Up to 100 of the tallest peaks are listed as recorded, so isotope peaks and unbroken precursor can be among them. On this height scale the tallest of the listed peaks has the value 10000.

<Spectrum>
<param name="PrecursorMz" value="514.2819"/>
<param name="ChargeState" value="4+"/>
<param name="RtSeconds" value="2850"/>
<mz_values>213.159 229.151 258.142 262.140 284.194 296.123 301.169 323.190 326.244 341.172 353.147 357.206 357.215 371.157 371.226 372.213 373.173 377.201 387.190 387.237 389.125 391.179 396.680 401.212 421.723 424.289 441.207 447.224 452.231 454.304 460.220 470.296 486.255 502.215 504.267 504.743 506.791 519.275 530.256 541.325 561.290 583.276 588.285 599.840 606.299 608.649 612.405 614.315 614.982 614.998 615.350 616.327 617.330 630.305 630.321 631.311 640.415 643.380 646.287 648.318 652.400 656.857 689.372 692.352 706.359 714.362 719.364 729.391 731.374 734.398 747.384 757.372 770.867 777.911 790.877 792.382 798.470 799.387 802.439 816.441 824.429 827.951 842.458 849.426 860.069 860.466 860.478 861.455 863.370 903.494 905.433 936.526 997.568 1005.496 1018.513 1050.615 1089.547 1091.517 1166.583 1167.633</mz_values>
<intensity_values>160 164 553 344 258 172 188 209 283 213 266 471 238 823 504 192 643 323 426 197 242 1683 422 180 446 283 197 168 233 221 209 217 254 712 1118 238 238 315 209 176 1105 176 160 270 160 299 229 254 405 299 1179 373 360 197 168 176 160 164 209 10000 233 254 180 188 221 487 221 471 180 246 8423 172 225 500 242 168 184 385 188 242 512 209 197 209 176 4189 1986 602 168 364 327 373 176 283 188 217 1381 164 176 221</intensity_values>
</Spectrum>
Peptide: IVGETGGKDFIIAHPSANVK picked at isotope +1 (20%); IVGETGGKDFIIAHPSAN[Deamidated]VK (15%)
Neutral mass: 2053.098 Da (M+1 peak)
Fragment matches under the best match:
y6: 615.350
y9: 936.526
b7: 614.315
y7-H2O: 734.398
y16^2: 827.951
b2: 213.159

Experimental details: Species: Flavobacterium johnsoniae. Sample details: medium: CYE medium. The protease used was trypsin. Mass spectrometer used: timsTOF Pro.